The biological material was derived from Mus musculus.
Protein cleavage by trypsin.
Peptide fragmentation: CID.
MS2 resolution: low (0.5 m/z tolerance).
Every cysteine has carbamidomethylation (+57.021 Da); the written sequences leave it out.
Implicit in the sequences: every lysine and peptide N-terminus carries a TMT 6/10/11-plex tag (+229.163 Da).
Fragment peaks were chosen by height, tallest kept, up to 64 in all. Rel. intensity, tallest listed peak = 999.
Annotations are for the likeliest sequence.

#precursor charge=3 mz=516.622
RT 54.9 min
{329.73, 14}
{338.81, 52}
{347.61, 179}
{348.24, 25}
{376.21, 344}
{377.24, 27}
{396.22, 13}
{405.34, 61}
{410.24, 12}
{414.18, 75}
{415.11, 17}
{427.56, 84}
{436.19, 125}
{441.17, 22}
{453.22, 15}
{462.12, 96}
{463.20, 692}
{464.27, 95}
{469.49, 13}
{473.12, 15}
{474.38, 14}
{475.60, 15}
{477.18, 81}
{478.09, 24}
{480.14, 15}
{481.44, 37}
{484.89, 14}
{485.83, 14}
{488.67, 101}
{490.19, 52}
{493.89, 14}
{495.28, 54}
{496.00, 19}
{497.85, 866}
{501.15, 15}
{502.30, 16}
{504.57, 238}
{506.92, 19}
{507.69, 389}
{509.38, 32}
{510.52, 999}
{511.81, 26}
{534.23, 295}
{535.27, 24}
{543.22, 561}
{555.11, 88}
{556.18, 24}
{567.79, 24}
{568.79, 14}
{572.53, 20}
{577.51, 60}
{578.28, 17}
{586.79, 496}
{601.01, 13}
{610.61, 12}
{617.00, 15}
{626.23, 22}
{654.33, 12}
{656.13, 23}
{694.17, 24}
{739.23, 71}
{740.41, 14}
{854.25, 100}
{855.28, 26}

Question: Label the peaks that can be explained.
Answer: 376.21 = y1, 463.20 = y2, 534.23 = y3, 347.61 = y4++, 405.34 = y5++, 462.12 = y6++, 567.79 = y8++, 414.18 = b2, 626.23 = b4, 739.23 = b5, 854.25 = b6, 427.56 = b6++, 507.69 = b7++, 543.22 = b8++, 586.79 = b9++, 510.52 = parent-H2O+++, 377.24 = y1 13C, 415.11 = b2 13C, 464.27 = y2 13C, 535.27 = y3 13C, 740.41 = b5 13C, 855.28 = b6 13C

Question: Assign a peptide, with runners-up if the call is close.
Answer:
- AIPDLDCASK	very high

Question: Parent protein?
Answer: SRC kinase signaling inhibitor 1 (Srcin1, Q9QWI6), residues 1011 to 1020.

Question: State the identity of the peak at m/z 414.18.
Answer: The m/z 414.18 peak is b2, meaning the first 2 residues (AI), charge 1+.

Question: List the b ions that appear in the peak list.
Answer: b2, b4, b5, b6, b7, b8 and b9.

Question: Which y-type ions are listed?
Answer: y1, y2, y3, y4, y5, y6 and y8.